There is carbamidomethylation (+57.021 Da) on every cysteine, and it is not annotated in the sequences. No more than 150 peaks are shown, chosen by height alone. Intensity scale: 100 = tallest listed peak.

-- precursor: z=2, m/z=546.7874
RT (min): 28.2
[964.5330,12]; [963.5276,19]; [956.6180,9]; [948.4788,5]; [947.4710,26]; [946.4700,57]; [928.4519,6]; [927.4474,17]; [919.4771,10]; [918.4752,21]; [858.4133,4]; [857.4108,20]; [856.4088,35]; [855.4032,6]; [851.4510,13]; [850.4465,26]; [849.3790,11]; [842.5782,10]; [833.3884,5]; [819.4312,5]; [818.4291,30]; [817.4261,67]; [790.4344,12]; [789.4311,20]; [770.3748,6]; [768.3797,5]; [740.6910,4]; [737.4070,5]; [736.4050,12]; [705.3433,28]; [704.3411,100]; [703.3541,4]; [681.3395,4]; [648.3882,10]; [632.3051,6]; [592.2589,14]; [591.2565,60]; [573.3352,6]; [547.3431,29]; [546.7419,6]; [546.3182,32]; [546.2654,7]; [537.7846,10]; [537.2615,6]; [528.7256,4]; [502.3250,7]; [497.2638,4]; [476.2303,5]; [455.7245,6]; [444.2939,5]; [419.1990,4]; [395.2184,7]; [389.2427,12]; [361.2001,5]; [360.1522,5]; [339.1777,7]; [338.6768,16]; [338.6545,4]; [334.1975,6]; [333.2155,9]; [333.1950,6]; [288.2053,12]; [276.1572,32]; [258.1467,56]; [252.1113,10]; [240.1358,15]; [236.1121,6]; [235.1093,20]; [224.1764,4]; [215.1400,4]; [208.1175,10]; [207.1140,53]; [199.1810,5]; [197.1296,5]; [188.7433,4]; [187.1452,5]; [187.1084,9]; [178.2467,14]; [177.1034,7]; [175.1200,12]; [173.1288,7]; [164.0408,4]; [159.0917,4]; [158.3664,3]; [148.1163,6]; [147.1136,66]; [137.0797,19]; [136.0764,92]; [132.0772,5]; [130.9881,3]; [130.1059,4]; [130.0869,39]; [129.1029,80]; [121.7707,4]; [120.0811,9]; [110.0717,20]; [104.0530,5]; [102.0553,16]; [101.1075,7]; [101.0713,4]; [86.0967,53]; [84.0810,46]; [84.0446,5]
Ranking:
- GFRDDIIEK: 99%
Modifications: none; Theoretical neutral mass: 1091.5611 Da; Explained intensity: 54%; Bonds covered: 6 of 8; Protein: DNA primase (dnaG, A0AAD1BIS9); Position in protein: 150-158; Species: Prevotella intermedia; Order not shown by the fragments: G1-R3
Ions assigned: 84.0446 -> imm(E-H2O), 84.0810 -> imm(K-NH3), 86.0967 -> imm(L/I), 101.1075 -> imm(K), 102.0553 -> imm(E), 120.0811 -> imm(F), 129.1029 -> y1-H2O, 130.0869 -> y1-NH3, 130.1059 -> y1-H2O isotope, 147.1136 -> y1, 148.1163 -> y1 isotope, 177.1034 -> a2, 258.1467 -> y2-H2O, 276.1572 -> y2, 361.2001 -> b3, 389.2427 -> y3, 476.2303 -> b4, 502.3250 -> y4, 537.7846 -> precursor-H2O^2+, 591.2565 -> b5, 592.2589 -> b5 isotope, 704.3411 -> b6, 705.3433 -> b6 isotope, 789.4311 -> a7, 790.4344 -> a7 isotope, 817.4261 -> b7, 818.4291 -> b7 isotope, 819.4312 -> b7 2nd isotope, 918.4752 -> a8, 919.4771 -> a8 isotope, 946.4700 -> b8, 947.4710 -> b8 isotope, 948.4788 -> b8 2nd isotope

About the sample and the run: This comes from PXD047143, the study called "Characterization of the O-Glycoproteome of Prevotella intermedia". Biological source: Prevotella intermedia ATCC 25611 = DSM 20706. Recorded for this sample: strain: ATCC 25611. Proteins were digested with trypsin. Data were collected on Orbitrap Fusion Lumos.